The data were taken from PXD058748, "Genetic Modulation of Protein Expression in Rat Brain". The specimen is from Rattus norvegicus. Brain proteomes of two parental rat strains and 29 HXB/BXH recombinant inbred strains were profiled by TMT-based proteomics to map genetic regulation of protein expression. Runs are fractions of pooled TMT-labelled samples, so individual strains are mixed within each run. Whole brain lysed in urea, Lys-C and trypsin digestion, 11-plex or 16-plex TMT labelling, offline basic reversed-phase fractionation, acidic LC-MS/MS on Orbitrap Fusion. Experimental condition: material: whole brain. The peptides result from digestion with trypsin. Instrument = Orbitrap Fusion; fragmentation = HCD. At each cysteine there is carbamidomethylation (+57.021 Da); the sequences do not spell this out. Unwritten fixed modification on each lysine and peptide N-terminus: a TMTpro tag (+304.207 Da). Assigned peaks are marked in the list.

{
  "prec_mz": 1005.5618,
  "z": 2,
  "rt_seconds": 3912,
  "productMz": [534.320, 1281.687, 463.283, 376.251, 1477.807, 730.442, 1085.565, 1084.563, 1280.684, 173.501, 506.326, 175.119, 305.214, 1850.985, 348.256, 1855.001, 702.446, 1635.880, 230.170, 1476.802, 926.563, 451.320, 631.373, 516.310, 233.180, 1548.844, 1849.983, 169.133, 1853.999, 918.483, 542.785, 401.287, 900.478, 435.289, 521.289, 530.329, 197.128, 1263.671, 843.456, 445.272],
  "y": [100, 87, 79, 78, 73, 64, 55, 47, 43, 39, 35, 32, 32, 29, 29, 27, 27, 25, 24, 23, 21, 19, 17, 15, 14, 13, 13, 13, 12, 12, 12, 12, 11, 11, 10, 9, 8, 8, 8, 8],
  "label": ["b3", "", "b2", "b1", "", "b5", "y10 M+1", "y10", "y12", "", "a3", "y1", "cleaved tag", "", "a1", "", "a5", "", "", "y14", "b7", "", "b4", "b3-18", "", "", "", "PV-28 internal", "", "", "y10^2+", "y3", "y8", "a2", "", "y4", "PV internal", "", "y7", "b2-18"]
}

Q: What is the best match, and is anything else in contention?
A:
1) ASAPVPVPSGPSEELLR, 99%

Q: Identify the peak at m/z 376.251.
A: m/z 376.251 corresponds to b1, i.e. the first residue (A), charge 1+.

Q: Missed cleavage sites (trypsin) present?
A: None.